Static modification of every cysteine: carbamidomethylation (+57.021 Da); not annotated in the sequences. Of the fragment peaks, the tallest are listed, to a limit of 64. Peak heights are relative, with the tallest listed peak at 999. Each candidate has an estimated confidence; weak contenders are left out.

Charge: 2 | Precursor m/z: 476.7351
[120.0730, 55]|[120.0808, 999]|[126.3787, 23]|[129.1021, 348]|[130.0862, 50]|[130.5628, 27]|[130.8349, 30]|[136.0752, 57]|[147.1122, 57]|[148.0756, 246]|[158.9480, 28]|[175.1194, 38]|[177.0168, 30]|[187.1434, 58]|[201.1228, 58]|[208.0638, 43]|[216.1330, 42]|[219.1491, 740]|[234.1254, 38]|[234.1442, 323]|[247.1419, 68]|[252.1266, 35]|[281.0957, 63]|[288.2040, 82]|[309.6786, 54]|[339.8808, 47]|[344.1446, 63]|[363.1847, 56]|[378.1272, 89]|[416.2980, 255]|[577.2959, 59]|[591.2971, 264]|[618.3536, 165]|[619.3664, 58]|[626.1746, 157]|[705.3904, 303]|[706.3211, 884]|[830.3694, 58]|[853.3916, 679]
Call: VFDDLESK (0.99)
PTMs: none
Formula: C42H65N9O16
Calculated mass: 951.4549 Da
Precursor mass error: +0.8 ppm
Intensity explained: 69%
Source protein: Protein FAM118B (FAM118B, Q9BPY3)
Protein positions: 130-137
Precursor neutral mass: 951.456 Da
Residues the ladder does not order: D4-L5
Explained peaks: {"120.0808": "Imm-F", "129.1021": "y1-H2O", "130.0862": "y1-NH3", "147.1122": "y1", "216.1330": "y2-H2O", "219.1491": "a2", "234.1442": "y2", "247.1419": "b2", "344.1446": "internal DDL", "363.1847": "y3", "378.1272": "internal FDD", "591.2971": "y5", "706.3211": "y6", "853.3916": "y7"}

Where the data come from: Sample species: Homo sapiens. Fragment ions were generated by HCD.